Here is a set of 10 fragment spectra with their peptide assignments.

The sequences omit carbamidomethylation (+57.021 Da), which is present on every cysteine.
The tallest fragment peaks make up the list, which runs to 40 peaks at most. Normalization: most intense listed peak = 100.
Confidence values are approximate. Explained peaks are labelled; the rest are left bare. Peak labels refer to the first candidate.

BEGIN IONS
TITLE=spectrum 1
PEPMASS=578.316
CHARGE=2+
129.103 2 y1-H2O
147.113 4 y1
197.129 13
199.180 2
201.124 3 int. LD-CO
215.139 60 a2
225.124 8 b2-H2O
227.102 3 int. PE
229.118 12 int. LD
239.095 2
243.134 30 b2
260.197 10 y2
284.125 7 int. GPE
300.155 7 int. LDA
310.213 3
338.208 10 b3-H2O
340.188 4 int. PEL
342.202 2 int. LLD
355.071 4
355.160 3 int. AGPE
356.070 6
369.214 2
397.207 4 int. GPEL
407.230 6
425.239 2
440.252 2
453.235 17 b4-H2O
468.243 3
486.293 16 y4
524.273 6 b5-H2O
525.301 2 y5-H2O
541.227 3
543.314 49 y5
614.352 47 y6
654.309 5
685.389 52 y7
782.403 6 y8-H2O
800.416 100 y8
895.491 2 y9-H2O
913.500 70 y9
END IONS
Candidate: ELLDAAGPELK - very strong, 99%
PTMs: none
Matched intensity: 91%

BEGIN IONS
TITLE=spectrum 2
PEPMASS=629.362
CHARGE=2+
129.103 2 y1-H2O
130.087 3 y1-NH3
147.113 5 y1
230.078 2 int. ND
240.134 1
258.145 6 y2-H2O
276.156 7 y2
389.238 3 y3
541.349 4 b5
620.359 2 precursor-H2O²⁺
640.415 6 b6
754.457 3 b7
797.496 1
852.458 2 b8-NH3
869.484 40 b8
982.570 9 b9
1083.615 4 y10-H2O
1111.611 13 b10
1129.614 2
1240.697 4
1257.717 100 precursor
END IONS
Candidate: RLVTAVNDIEK - very strong, 99%
PTMs: none
Matched intensity: 96%

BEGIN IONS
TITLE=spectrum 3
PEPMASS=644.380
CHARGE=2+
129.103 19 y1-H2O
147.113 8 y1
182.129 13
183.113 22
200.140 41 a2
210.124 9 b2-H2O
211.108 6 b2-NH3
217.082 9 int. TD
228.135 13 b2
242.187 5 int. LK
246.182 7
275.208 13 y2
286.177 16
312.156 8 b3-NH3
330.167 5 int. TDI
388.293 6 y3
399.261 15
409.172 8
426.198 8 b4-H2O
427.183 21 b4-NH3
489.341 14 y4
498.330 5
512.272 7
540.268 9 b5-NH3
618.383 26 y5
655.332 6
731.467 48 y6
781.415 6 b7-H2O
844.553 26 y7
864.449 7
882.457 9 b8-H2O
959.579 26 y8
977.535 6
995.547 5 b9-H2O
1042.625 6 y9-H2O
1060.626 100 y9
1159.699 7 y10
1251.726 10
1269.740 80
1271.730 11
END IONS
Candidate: QVTDIIETLKK - very strong, 99%
PTMs: none
Matched intensity: 68%

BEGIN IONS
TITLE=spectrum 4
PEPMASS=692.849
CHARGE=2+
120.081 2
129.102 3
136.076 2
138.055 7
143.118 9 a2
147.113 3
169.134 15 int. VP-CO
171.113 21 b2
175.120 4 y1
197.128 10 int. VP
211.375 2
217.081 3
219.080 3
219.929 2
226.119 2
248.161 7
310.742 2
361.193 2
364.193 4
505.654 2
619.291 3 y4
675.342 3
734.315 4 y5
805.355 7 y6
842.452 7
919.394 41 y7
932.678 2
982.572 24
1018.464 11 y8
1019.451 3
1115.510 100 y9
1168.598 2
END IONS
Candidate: AVVPVNADEEWR - very strong, 99%
PTMs: none
Matched intensity: 72%

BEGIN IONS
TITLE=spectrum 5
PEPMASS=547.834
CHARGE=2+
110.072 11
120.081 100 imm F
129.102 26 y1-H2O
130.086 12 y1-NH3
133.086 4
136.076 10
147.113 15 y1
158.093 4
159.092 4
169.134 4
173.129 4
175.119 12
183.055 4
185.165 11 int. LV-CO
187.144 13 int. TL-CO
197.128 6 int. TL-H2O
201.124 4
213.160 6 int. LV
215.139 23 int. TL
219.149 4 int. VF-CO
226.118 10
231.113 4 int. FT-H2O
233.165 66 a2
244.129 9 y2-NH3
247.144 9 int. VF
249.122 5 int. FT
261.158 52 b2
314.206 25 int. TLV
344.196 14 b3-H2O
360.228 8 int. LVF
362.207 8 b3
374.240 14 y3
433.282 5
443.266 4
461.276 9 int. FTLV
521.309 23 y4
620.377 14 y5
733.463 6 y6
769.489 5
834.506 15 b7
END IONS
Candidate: LFTLVFINK - very strong, 99%
PTMs: none
Matched intensity: 85%

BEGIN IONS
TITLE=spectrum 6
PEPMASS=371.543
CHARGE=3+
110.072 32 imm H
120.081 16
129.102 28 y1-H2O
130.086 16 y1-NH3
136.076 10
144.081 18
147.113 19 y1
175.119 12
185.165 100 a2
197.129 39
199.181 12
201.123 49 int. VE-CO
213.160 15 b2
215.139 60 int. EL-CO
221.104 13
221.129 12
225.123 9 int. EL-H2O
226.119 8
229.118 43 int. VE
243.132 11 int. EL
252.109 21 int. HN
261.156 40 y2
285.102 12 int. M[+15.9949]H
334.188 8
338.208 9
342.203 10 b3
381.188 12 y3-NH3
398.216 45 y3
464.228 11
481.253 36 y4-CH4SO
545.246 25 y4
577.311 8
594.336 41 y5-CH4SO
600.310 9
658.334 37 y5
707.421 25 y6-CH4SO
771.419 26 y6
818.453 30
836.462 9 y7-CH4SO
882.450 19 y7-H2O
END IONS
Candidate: LVELLM[+15.9949]HNK - very strong, 99%
PTMs: oxidation on M6
Matched intensity: 78%

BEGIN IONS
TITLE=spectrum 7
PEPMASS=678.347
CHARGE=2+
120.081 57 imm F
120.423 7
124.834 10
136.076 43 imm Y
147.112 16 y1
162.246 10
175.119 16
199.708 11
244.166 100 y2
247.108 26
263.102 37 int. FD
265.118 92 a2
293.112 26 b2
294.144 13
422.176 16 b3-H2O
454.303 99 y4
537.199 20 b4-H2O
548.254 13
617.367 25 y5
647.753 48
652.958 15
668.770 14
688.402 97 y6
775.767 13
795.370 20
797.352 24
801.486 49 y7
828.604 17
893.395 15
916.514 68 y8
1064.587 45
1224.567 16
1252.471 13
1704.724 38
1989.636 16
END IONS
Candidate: EYFDIAYPLPK - very strong, 99%
PTMs: none
Matched intensity: 65%

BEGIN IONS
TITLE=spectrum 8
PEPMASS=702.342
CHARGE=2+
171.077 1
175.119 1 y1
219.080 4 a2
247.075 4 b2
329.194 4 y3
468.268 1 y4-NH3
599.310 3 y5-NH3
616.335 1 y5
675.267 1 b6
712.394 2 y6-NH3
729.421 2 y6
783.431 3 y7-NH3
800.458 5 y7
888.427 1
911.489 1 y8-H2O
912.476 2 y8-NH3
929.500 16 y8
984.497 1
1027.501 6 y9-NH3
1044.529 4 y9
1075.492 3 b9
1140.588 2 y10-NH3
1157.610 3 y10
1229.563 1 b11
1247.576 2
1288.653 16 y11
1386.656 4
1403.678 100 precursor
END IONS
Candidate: DMIDEALMRPGR - very strong, 99%
PTMs: none
Matched intensity: 95%

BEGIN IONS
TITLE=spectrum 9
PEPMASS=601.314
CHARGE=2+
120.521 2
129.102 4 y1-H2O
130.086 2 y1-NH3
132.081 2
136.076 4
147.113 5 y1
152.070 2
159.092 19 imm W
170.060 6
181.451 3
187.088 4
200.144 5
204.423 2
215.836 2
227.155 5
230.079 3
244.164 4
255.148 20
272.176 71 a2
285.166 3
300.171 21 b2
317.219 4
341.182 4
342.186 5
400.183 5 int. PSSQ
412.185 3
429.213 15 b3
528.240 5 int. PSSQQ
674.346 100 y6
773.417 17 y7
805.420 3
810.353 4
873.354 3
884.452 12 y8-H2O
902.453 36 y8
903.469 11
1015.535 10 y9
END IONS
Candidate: WIEVPSSQQK - very strong, 99%
PTMs: none
Matched intensity: 76%
Source protein: Inhibitor of Bruton tyrosine kinase (LOC113505014, A0A7E5WT48)
Protein's organism: Trichoplusia ni

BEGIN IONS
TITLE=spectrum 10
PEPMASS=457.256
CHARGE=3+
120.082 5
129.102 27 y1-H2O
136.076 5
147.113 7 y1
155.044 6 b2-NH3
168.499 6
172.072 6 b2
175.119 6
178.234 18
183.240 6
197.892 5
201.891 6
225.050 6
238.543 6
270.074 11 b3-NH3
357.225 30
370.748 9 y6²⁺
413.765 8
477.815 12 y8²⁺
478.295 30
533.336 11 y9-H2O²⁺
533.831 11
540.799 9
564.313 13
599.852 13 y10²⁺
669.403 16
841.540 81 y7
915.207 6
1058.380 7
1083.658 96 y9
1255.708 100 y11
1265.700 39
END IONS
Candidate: NGDEITARPIRK - very strong, 99%
PTMs: none
Matched intensity: 61%
Source protein: Inositol-3-phosphate synthase (LOC113499177, A0A7E5W4A1)
Protein's organism: Trichoplusia ni

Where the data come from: The study's record names Spodoptera frugiperda and Trichoplusia ni. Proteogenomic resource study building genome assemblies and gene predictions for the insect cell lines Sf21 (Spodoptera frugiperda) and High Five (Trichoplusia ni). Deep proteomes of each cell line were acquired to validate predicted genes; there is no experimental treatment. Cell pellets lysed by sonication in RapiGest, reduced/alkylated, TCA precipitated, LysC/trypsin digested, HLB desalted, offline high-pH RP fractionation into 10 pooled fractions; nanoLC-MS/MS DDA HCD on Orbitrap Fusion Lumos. The digesting enzyme was trypsin. Where isotope peaks gave a fragment's charge, it was converted to its singly charged m/z.